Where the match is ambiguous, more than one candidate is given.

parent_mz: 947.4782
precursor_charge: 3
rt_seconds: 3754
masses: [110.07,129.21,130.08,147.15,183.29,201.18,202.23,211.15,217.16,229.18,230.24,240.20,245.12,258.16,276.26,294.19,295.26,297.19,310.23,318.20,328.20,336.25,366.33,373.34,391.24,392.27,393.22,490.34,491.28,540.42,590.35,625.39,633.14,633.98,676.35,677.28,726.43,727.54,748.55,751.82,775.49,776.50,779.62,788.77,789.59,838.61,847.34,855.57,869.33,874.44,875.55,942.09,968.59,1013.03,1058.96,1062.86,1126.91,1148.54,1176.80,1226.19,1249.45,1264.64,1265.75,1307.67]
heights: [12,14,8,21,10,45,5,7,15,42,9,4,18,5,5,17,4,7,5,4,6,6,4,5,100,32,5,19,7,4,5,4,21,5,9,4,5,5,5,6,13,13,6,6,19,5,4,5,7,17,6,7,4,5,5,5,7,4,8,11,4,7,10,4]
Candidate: EVVEQEYRDQGKDPAQLEHVVPFK
ID confidence: almost certain, 99%
Close rivals: none in contention
PTMs: none; Monoisotopic mass: 2839.4141 Da; Precursor mass error: -0.5 ppm; Cleavages seen: 11 of 23; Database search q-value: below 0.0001
Matched peaks:
391.24	y(3)
201.18	a(2)
229.18	b(2)
392.27	y(3) iso1
147.15	y(1)
633.14	y(11)^2
490.34	y(4)
294.19	y(2)
129.21	y(1)-H2O
110.07	immonium H
1264.64	y(11)
211.15	b(2)-H2O
491.28	y(4) iso1
328.20	b(3)
726.43	y(6)
855.57	y(7)
373.34	y(3)-H2O
310.23	b(3)-H2O
276.26	y(2)-H2O
968.59	y(8)
1148.54	b(9)

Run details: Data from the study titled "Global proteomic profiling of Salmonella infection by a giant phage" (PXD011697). The peptides come from proteins digested with trypsin. Data were collected on Orbitrap Fusion Lumos. Fragments were measured at unit resolution, so match them within 0.5 m/z.